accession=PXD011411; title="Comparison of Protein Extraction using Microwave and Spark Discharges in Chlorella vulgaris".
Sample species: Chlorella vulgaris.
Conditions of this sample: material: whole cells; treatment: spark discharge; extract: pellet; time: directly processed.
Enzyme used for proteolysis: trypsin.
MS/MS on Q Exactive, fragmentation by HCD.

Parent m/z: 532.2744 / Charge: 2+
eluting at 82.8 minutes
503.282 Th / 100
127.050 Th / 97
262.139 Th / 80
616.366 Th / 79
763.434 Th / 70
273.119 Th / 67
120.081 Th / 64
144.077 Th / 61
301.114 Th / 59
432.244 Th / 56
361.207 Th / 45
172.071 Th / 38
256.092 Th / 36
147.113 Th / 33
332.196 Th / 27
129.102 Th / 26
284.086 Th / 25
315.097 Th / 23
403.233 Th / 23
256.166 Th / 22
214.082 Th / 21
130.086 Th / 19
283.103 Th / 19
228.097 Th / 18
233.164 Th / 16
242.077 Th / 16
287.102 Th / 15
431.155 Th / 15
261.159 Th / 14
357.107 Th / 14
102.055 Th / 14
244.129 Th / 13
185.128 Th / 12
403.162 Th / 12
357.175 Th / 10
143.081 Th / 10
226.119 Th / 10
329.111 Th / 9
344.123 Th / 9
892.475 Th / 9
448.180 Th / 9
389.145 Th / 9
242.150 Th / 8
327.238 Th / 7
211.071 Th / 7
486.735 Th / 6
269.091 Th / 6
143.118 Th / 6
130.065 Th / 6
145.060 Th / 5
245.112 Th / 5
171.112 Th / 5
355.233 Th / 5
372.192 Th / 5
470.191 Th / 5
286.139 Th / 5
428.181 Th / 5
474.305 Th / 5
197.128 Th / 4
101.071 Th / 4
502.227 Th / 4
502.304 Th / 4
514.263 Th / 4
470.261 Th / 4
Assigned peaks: 147.11 (y1) | 262.14 (y2) | 361.21 (y3) | 432.24 (y4) | 503.28 (y5) | 616.37 (y6) | 763.43 (y7) | 892.48 (y8) | 172.07 (b1) | 301.11 (b2) | 448.18 (b3) | 129.10 (y1-H2O) | 130.09 (y1-NH3) | 244.13 (y2-H2O) | 245.11 (y2-NH3) | 283.10 (b2-H2O) | 284.09 (b2-NH3) | 431.16 (b3-NH3) | 144.08 (a1) | 273.12 (a2) | 143.08 (AA internal) | 143.12 (AV-CO internal) | 171.11 (AV internal) | 185.13 (LA internal) | 233.16 (FL-CO internal) | 242.15 (AAV internal) | 256.17 (LAA internal) | 261.16 (FL internal) | 286.14 (AVD internal) | 332.20 (FLA internal) | 355.23 (LAAV internal) | 357.18 (AAVD internal) | 403.23 (FLAA internal) | 102.06 (imm(E)) | 120.08 (imm(F))
Shortlist:
* [Carbamidomethyl]-NEFLAAVDK, 0.80